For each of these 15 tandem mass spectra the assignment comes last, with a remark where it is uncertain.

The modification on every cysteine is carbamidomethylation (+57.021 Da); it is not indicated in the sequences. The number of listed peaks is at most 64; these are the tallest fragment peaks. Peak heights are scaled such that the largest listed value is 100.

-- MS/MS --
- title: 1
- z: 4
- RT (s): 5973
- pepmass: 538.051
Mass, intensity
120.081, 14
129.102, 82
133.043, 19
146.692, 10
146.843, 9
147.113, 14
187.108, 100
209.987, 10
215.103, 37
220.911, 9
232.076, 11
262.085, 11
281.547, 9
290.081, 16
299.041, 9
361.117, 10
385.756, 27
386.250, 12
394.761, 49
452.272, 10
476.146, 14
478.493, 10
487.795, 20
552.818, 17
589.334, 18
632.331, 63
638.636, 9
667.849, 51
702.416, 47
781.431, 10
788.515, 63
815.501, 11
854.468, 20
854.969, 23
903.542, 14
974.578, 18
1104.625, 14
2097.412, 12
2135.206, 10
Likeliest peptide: DVVKFLLACEADPFRKLK
Reliability: secure, 99%
Lower-ranked matches: none close
Modifications: only the fixed ones | Molecular formula: C99H161N25O26S
Labelled peaks: immonium F (120.081), y1-H2O (129.102), immonium C(cam) (133.043), y1 (147.113), a2 (187.108), b2 (215.103), int AC (232.076), int CE-CO (262.085), int CE (290.081), int ACE (361.117), y6-NH3^2 (386.250), y6^2 (394.761), y7^2 (452.272), int CEAD (476.146), y8^2 (487.795), b5 (589.334), y10^2 (632.331), y11^2 (667.849), b6 (702.416), y6 (788.515), b7 (815.501), y14^2 (854.468), y14^2+i (854.969), y7 (903.542), y8 (974.578)

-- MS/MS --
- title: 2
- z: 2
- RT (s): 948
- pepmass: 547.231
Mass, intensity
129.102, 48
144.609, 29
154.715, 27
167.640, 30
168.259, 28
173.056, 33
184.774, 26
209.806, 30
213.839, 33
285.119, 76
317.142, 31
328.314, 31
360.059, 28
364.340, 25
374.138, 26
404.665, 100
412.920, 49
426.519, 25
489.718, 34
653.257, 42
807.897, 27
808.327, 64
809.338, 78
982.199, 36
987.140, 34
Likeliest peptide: DGLHEQEHE
Reliability: secure, 99%
Lower-ranked matches: none close
Modifications: none | Molecular formula: C44H64N14O19
Labelled peaks: b2 (173.056), y2 (285.119), y6^2 (404.665), y8^2 (489.718), y5-H2O (653.257), y6 (808.327), b7 (809.338)

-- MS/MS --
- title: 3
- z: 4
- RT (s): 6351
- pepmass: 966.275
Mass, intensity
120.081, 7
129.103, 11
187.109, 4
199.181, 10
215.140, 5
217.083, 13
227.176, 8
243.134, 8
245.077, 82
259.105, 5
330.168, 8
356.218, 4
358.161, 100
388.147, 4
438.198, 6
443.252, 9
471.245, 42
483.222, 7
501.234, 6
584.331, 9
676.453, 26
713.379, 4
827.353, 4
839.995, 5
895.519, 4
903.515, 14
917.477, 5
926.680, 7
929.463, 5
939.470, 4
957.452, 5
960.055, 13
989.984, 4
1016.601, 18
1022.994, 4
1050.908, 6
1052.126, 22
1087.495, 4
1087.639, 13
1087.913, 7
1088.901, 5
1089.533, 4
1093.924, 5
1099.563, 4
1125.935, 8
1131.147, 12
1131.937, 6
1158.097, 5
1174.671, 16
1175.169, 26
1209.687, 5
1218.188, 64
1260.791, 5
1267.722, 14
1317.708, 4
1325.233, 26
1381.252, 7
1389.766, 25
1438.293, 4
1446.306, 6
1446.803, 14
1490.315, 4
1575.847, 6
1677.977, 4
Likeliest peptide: DELIIEGNSLEDVSSSAALIQQSTTVKNKDIRKFL
Reliability: probable, 90%
Lower-ranked matches: none close
Modifications: none | Molecular formula: C167H281N45O59
Labelled peaks: immonium F (120.081), int VS (187.109), int LI-CO (199.181), int EL-CO (215.140), a2 (217.083), int LI (227.176), int EL (243.134), b2 (245.077), int GNS (259.105), a3 (330.168), int ELI (356.218), b3 (358.161), int EGNS (388.147), a4 (443.252), b4 (471.245), b5 (584.331), y5 (676.453), b6 (713.379), y15^2 (903.515), y16^2 (960.055), y17^2 (1016.601), y18^2 (1052.126), y19^2 (1087.639), y20^2 (1131.147), y21^2 (1174.671), y21^2+i (1175.169), y22-NH3^2 (1209.687), y22^2 (1218.188), y10 (1260.791), y23^2 (1267.722), y24^2 (1325.233), y25-NH3^2 (1381.252), y25^2 (1389.766), y26^2 (1446.306), y26^2+i (1446.803), y14 (1677.977)

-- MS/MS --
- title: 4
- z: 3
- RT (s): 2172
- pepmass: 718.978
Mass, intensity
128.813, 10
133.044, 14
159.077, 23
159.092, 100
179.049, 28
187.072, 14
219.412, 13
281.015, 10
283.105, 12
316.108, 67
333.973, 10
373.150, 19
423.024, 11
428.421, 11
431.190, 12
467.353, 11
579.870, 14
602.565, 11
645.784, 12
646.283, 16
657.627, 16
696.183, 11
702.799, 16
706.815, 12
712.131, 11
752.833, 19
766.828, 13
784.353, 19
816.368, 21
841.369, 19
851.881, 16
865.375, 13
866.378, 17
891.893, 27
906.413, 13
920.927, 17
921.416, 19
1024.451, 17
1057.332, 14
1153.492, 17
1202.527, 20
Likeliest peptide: DAWTDHQVAEHNQVAHHC
Reliability: secure, 99%
Lower-ranked matches: none close
Modifications: only the fixed ones | Molecular formula: C90H127N31O30S
Labelled peaks: immonium C(cam) (133.044), a2 (159.077), immonium W (159.092), y1 (179.049), b2 (187.072), y2 (316.108), b3 (373.150), b11^2 (645.784), b11^2+i (646.283), b12^2 (702.799), y12-NH3^2 (706.815), b13^2 (766.828), b14^2 (816.368), y14^2 (841.369), b15^2 (851.881), y7 (865.375), y15^2 (891.893), b9 (1024.451), b10 (1153.492), y10 (1202.527)

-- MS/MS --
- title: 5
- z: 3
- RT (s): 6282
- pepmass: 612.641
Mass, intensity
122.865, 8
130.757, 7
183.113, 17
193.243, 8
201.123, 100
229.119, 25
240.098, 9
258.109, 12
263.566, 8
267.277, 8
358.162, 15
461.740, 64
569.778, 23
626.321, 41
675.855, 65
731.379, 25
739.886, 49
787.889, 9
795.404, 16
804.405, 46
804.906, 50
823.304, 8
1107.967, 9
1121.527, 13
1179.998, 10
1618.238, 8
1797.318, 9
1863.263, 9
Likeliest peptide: DLEQVITDGLRRYEE
Reliability: probable, 90%
Lower-ranked matches: none close
Modifications: none | Molecular formula: C78H126N22O29
Labelled peaks: a2 (201.123), b2 (229.119), int EQ-H2O (240.098), int EQ (258.109), b3 (358.162), y7^2 (461.740), y9^2 (569.778), y10^2 (626.321), y11^2 (675.855), y12^2 (739.886), y13-H2O^2 (795.404), y13^2 (804.405), y13^2+i (804.906), y9-NH3 (1121.527)

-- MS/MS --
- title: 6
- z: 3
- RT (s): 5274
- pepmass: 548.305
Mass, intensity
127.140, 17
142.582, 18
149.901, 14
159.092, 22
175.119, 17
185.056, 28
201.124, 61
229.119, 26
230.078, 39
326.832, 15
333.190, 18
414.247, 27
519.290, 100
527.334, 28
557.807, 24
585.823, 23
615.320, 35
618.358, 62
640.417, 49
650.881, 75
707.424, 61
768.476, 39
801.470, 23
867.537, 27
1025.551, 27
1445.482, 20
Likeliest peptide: DNIIRVWQVSVSAR
Reliability: probable, 90%
Lower-ranked matches: none close
Modifications: none | Molecular formula: C72H119N23O21
Labelled peaks: immonium W (159.092), y1 (175.119), b2 (230.078), y3 (333.190), y4-H2O (414.247), y5 (519.290), y10-NH3^2 (585.823), y6 (618.358), y11^2 (650.881), y12^2 (707.424), b8 (1025.551)

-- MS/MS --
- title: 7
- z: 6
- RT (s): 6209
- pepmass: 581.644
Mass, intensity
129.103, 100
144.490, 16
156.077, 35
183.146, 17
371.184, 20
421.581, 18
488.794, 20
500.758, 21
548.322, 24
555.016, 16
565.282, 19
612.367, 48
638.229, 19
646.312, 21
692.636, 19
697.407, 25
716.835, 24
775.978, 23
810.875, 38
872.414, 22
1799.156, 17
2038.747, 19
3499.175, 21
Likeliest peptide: DDRRLNVLLKTLIKWSTSTDEKAEESKATH
Reliability: probable, 90%
Lower-ranked matches: none close
Modifications: none | Molecular formula: C150H250N44O51
Labelled peaks: y1 (156.077), y9^2 (500.758), b9^2 (548.322), y10^2 (565.282), b10^2 (612.367), y13^2 (716.835), b13^2 (775.978), y15^2 (810.875), y8 (872.414)

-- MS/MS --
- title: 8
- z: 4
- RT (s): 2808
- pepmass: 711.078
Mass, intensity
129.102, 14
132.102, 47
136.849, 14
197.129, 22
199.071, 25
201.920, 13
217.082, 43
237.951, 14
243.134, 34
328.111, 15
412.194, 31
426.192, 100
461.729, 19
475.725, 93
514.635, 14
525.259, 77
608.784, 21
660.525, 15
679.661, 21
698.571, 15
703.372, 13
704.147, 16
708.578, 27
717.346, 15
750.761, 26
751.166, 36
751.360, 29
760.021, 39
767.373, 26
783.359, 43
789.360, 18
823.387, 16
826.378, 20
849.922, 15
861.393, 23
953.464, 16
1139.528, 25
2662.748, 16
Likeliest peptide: DRGQEQHVVVENGTERAEGGESESEL
Reliability: uncertain, 60%
Lower-ranked matches: none close
Labelled peaks: y1 (132.102), int ES-H2O (199.071), int ES (217.082), y2-H2O (243.134), b7^2 (426.192), b8^2 (475.725), b9^2 (525.259), b21^3 (760.021), b17^2 (953.464), b21^2 (1139.528)

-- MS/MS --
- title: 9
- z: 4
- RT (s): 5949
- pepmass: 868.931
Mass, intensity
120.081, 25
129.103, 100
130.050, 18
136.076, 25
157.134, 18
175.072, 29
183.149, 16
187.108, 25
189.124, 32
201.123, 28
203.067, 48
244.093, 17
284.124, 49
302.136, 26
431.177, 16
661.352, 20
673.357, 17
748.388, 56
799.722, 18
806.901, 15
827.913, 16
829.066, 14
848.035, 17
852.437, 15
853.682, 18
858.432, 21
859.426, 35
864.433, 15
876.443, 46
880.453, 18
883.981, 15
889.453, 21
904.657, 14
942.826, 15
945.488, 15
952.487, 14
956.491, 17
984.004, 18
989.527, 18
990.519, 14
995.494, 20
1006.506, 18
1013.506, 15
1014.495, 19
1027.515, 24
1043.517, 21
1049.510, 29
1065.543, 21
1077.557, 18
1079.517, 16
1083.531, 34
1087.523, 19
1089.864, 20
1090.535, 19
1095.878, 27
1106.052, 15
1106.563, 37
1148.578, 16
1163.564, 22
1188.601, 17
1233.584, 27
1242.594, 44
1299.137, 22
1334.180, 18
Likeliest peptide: DSVESTAAEVKDAVHEKTEAIDSAIQSKTNELG
Reliability: probable, 90%
Lower-ranked matches: none close
Modifications: none | Molecular formula: C144H238N40O59
Labelled peaks: a2 (175.072), int SV (187.108), y2 (189.124), b2 (203.067), int NE (244.093), b3-H2O (284.124), b3 (302.136), b4 (431.177), y6 (661.352), y7 (748.388), y8-H2O (858.432), y8-NH3 (859.426), p-H2O^4 (864.433), y8 (876.443), y9 (989.527), b29^3 (1014.495), y19-NH3^2 (1027.515), b20^2 (1049.510), b21^2 (1106.052), b21^2+i (1106.563), b22^2 (1163.564), b24-H2O^2 (1233.584), b24^2 (1242.594), b25^2 (1299.137)

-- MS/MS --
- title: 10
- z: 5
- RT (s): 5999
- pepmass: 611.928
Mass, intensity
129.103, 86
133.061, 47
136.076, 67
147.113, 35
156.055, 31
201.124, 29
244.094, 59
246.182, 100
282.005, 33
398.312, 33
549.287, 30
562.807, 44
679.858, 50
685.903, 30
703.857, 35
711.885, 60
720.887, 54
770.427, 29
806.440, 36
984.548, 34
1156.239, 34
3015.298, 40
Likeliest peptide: DQILGRSLTHAFTVASAYAKQIHGEDVK
Reliability: probable, 90%
Lower-ranked matches: none close
Modifications: none | Molecular formula: C135H215N39O42
Labelled peaks: y1-H2O (129.103), immonium Y (136.076), y1 (147.113), int SL (201.124), b2 (244.094), y2 (246.182), y10^2 (562.807), y12^2 (679.858), b13-H2O^2 (711.885), b13^2 (720.887), b9 (984.548)

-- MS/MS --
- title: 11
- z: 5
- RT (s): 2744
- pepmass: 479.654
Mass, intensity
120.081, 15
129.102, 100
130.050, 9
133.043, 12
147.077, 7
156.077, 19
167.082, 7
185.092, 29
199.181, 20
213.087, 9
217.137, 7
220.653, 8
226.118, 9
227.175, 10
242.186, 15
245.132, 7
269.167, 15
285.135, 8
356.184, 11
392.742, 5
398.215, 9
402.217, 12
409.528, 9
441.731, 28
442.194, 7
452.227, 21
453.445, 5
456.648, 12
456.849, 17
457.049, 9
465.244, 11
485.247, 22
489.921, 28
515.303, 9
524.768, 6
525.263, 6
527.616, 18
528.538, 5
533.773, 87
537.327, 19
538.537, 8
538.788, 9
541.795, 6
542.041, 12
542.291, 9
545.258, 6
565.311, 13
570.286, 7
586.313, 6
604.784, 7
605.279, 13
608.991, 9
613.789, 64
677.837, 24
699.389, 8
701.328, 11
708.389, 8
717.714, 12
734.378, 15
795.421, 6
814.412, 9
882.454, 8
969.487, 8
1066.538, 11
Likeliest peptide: DPQTKMLILKCPSSSGNPKRH
Reliability: secure, 99%
Lower-ranked matches: none close
Modifications: only the fixed ones | Molecular formula: C101H172N32O31S2
Labelled peaks: immonium C(cam) (133.043), y1 (156.077), a2 (185.092), int LI-CO (199.181), b2 (213.087), int ML-CO (217.137), int PQ (226.118), int LI (227.175), int LK (242.186), int ML (245.132), y4^2 (269.167), y10^3 (356.184), y7^2 (398.215), int LKC (402.217), y11^3 (409.528), y8^2 (441.731), b4 (442.194), y12^3 (452.227), y20^5 (456.648), y20^5+i (456.849), y20^5+2i (457.049), y9^2 (485.247), y13^3 (489.921), int ILKC (515.303), y10-H2O^2 (524.768), y10-NH3^2 (525.263), y14^3 (527.616), y10^2 (533.773), y4 (537.327), a5 (542.291), y15^3 (565.311), b5 (570.286), y11-H2O^2 (604.784), y11-NH3^2 (605.279), y16^3 (608.991), y11^2 (613.789), y12^2 (677.837), int PQTKML (699.389), b6 (701.328), y6 (708.389), y13^2 (734.378), y7 (795.421), b7 (814.412), y8 (882.454), y9 (969.487), y10 (1066.538)

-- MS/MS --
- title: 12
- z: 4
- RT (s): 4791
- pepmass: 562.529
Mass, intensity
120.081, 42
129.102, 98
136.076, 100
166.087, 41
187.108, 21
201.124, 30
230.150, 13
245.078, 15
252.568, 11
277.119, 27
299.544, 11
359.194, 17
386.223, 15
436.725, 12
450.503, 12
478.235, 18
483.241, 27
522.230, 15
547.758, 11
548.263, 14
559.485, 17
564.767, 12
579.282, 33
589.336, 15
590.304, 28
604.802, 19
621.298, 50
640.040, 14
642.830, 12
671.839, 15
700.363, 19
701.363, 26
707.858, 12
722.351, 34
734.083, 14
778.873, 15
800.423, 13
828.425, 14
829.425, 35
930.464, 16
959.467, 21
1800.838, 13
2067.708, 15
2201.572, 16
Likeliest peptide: DRSYVTKDELYANLTKEMA
Reliability: probable, 90%
Lower-ranked matches: none close
Modifications: none | Molecular formula: C97H155N25O34S
Labelled peaks: immonium Y (136.076), int TKE (359.194), y4 (478.235), b8^2 (483.241), b4 (522.230), b9^2 (547.758), b9^2+i (548.263), y5 (579.282), b5 (621.298), b6 (722.351)

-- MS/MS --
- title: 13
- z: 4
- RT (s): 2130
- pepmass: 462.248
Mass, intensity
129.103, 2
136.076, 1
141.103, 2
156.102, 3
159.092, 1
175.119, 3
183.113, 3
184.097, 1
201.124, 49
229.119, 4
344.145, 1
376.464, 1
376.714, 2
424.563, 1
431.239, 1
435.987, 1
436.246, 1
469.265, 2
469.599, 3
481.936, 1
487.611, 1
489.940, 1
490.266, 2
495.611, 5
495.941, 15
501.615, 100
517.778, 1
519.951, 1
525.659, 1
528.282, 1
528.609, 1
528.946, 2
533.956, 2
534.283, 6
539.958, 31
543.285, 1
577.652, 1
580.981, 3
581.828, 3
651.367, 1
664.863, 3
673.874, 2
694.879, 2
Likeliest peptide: DIDPSRKYGNLRQQR
Reliability: secure, 99%
Lower-ranked matches: none close
Modifications: none | Molecular formula: C77H128N28O25
Labelled peaks: immonium Y (136.076), y1 (175.119), a2 (201.124), b2 (229.119), b3 (344.145), y12^4 (376.464), y12^4+i (376.714), y3 (431.239), y7^2 (436.246), y11^3 (469.265), y11^3+i (469.599), y12^3 (501.615), y8^2 (517.778), y13^3 (539.958), y14^3 (577.652), y9^2 (581.828), y10-NH3^2 (651.367), y11-NH3^2 (694.879)

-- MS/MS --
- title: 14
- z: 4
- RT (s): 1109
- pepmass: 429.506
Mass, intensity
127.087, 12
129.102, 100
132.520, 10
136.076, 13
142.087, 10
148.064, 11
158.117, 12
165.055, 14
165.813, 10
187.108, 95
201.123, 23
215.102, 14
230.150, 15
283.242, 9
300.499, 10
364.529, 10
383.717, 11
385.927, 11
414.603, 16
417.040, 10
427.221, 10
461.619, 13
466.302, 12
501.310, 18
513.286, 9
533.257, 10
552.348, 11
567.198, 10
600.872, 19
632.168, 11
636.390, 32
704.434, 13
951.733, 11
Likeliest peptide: DVTKAPTAVKETKAKK
Reliability: probable, 90%
Lower-ranked matches: none close
Modifications: none | Molecular formula: C75H135N21O24
Labelled peaks: y1-H2O (129.102), a2 (187.108), b2 (215.102), b4-NH3 (427.221), y8^2 (466.302), y10^2 (552.348), y11^2 (600.872), y12^2 (636.390), y6 (704.434)

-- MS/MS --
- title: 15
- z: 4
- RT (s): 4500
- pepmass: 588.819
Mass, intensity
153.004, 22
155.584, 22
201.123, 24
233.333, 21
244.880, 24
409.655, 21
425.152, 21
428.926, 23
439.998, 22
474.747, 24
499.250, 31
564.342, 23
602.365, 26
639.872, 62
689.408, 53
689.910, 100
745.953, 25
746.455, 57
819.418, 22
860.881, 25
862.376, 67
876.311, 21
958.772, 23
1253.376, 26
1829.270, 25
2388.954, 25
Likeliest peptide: DLRTCSELVARHGAALQRSLV
Reliability: probable, 90%
Lower-ranked matches: none close
Modifications: only the fixed ones | Molecular formula: C98H170N34O31S
Labelled peaks: a2 (201.123), b13^3 (499.250), y5 (602.365), y12^2 (639.872), y13^2 (689.408), y14^2 (745.953), b15^2 (819.418), b7 (862.376)

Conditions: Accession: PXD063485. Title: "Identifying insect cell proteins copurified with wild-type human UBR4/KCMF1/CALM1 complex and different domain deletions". Species of origin: Trichoplusia ni. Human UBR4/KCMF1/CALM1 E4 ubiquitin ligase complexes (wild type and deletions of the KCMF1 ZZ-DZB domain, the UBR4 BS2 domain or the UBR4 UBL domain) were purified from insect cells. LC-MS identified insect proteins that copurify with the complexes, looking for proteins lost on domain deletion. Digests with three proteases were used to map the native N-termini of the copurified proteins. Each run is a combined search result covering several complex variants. The protein sample was treated with Asp-N for digestion. Spectra from Orbitrap Exploris 480, fragmentation method HCD.